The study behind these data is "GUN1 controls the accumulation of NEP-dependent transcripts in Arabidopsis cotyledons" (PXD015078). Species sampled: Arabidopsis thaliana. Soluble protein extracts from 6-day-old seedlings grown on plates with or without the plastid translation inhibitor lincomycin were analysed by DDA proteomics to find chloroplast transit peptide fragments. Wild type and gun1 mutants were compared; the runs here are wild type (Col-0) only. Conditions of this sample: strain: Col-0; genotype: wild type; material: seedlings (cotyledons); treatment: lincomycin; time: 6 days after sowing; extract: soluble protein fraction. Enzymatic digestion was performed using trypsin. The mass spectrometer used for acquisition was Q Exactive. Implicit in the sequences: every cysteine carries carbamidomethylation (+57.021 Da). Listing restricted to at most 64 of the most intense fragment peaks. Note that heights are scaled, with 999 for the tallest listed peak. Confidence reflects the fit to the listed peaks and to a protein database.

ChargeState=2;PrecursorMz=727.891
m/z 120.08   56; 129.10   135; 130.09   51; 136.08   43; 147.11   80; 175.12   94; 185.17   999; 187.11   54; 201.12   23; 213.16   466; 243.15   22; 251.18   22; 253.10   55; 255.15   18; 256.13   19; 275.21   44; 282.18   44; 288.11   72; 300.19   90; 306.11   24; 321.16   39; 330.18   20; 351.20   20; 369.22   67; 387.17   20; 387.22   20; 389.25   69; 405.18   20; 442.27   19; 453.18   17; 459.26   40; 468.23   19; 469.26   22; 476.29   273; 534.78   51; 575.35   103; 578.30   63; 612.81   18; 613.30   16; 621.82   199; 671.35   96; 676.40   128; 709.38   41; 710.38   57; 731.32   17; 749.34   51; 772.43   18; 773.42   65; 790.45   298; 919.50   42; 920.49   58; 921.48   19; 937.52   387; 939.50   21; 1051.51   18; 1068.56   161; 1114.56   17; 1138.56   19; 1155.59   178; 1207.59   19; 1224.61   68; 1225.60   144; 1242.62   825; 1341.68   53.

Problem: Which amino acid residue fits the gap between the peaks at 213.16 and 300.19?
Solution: The residue mass of serine (S) is 87.03, which matches the gap of 87.03.

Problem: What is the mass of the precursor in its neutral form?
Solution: 1453.767 Da = 2 × (m/z − 1.00728).

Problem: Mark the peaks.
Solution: 147.11 -> y1+, 275.21 -> y2+, 389.25 -> y3+, 476.29 -> y4+, 575.35 -> y5+, 676.40 -> y6+, 790.45 -> y7+, 937.52 -> y8+, 469.26 -> y8++, 1068.56 -> y9+, 534.78 -> y9++, 1155.59 -> y10+, 578.30 -> y10++, 1242.62 -> y11+, 621.82 -> y11++, 1341.68 -> y12+, 671.35 -> y12++, 213.16 -> b2+, 300.19 -> b3+, 387.22 -> b4+, 129.10 -> y1-H2O+, 130.09 -> y1-NH3+, 459.26 -> y4-NH3+, 772.43 -> y7-H2O+, 773.42 -> y7-NH3+, 919.50 -> y8-H2O+, 920.49 -> y8-NH3+, 1138.56 -> y10-NH3+, 1224.61 -> y11-H2O+, 1225.60 -> y11-NH3+, 612.81 -> y11-H2O++, 613.30 -> y11-NH3++, 282.18 -> b3-H2O+, 369.22 -> b4-H2O+, 185.17 -> a2+, 187.11 -> VS internal, 201.12 -> TV internal, 243.15 -> NK internal, 288.11 -> SSM-H2O internal, 306.11 -> SSM internal, 405.18 -> VSSM internal, 453.18 -> SSMF internal, 120.08 -> imm(F)

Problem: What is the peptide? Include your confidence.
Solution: IVSSMFNTVSNKK
Confidence in the match: 99%

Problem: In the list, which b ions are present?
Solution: b2, b3 and b4.

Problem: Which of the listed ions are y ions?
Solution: y1, y2, y3, y4, y5, y6, y7, y8, y9, y10, y11 and y12.

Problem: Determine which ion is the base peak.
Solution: Peak at m/z 185.17, assigned a2+: the first 2 residues (IV), charge 1+, minus CO.

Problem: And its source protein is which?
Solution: UDP-glucose 6-dehydrogenase 3 (UGD3, Q9LF33), residues 314 to 326 (not unique: other genes encoding it, 2).